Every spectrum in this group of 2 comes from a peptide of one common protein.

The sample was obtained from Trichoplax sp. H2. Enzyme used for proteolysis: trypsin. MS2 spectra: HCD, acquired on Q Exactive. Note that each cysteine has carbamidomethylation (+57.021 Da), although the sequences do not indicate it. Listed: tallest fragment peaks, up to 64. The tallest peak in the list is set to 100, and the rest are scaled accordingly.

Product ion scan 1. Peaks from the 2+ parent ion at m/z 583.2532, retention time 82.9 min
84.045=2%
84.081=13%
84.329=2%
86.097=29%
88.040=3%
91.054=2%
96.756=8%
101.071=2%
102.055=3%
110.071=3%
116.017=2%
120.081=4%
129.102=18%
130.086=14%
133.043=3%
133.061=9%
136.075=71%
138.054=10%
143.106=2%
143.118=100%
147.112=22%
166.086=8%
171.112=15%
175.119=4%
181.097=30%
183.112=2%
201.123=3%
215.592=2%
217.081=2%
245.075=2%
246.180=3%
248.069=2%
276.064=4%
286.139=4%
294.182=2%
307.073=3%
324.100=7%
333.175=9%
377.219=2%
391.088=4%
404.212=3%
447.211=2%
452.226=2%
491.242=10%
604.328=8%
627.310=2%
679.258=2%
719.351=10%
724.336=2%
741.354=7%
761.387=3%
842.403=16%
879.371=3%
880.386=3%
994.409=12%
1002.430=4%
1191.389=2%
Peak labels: y1 147.112, y2 246.180, y3 377.219, y5 627.310, y6 741.354, y7 842.403, y8 1002.430, b2 324.100, y1-H2O 129.102, y1-NH3 130.086, y6-NH3 724.336, Imm-K-NH3 84.081, Imm-C(cam) 133.043, Imm-Y 136.075
Peptide call: YCTNSYMVK - almost certain
Probable second peptide in the scan: GIDCDISAGEK (2+, m/z 582.76): b2 171.112, b3 286.139, y3 333.175, y4 404.212, y5 491.242, y6 604.328, y7 719.351, y9 994.409

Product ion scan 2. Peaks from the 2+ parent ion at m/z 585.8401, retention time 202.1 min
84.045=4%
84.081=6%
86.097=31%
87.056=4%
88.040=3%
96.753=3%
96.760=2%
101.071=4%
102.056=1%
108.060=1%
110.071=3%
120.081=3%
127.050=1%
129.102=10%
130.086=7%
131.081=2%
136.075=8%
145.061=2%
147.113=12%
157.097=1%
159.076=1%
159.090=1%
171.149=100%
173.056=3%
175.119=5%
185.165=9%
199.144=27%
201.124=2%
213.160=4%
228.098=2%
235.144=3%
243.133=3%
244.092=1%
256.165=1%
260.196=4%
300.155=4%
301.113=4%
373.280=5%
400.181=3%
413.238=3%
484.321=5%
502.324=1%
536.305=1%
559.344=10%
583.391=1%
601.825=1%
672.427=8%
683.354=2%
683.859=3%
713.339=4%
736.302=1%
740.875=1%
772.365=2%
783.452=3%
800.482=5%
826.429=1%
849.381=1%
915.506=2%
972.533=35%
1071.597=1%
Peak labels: y1 147.113, y2 260.196, y3 373.280, y4 502.324, y5 559.344, y6 672.427, y7 800.482, y8 915.506, y9 972.533, y10 1071.597, y10²⁺ 536.305, b2 199.144, b3 256.165, y1-H2O 129.102, y1-NH3 130.086, y7-NH3 783.452, a2 171.149, int(GD-CO) 145.061, int(VG) 157.097, int(GD) 173.056, int(EL) 243.133, int(DQ) 244.092, int(IGE) 300.155, int(GDQ) 301.113, int(VGDQ) 400.181, int(IGEL) 413.238, Imm-E-H2O 84.045, Imm-K-NH3 84.081, Imm-L/I 86.097, Imm-D 88.040, Imm-Q 101.071, Imm-E 102.056
Peptide call: VVGDQIGELIK - almost certain

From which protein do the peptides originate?
PLAT domain-containing protein (TRIADDRAFT_64060, B3S1S4, Trichoplax adhaerens).

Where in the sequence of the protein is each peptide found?
VVGDQIGELIK (152-162), YCTNSYMVK (359-367).

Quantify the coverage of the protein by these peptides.
The peptides cover 20 of the 475 residues, i.e. 4%.